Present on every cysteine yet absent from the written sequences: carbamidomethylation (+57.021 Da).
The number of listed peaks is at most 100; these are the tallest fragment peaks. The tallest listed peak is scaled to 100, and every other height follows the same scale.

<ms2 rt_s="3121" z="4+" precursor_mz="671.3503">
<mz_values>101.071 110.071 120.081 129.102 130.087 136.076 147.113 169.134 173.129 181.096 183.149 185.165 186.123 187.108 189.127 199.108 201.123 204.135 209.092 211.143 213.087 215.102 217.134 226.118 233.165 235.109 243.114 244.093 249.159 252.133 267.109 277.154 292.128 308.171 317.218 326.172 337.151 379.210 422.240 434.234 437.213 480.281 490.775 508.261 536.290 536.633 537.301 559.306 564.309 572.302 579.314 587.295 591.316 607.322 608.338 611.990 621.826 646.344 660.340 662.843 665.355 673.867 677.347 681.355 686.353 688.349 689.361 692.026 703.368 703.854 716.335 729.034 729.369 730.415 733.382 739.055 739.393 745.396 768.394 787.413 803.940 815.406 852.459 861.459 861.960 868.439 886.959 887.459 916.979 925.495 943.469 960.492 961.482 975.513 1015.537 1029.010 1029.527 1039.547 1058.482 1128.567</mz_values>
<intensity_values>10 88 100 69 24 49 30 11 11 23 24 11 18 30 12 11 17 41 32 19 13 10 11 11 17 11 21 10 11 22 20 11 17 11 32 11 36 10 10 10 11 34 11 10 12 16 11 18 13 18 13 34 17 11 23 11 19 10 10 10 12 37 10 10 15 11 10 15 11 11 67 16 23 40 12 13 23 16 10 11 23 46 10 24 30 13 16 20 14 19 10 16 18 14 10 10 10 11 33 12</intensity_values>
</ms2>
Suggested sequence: EPAGLHEVQDFLGRIQFHQYLGK
Estimated probability: 0.99
Also possible: none
Mods: none; Monoisotopic mass: 2681.3714 Da; Error: +0.3 ppm; Neutral mass: 2681.372 Da; Order not shown by the fragments: E1-L5, E7-V8, G13-F17
Fragment ions: imm Q at 101.071, imm H at 110.071, imm F at 120.081, y1-18 at 129.102, y1-17 at 130.087, imm Y at 136.076, y1 at 147.113, y2-18 at 186.123, y2-17 at 187.108, a2 at 199.108, y2 at 204.135, b2-18 at 209.092, internal PAG at 226.118, internal QD at 244.093, internal YL-28 at 249.159, internal HE at 267.109, internal YL at 277.154, internal QY at 292.128, internal GLH at 308.171, y3 at 317.218, b4-18 at 337.151, internal AGLH at 379.210, internal GLHE at 437.213, y4 at 480.281, y13^3 at 536.290, b6-18 at 587.295, y5-17 at 591.316, y5 at 608.338, y11-17^2 at 665.355, y11^2 at 673.867, b13-18^2 at 688.349, b7-18 at 716.335, y12^2 at 730.415, y18^3 at 739.055, y18^3 isotope at 739.393, y6 at 745.396, y13^2 at 803.940, b8-18 at 815.406, y14-18^2 at 852.459, y14^2 at 861.459, y14^2 isotope at 861.960, b16-18^2 at 886.959, b16-17^2 at 887.459, y15-17^2 at 916.979, y15^2 at 925.495, b9-18 at 943.469, b17-18^2 at 960.492, b9 at 961.482, b18-18^2 at 1029.010, b18-17^2 at 1029.527, y17^2 at 1039.547, b10-18 at 1058.482

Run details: The sample: run type: standard. Fragmentation technique: HCD. The sample consists of synthetic peptides.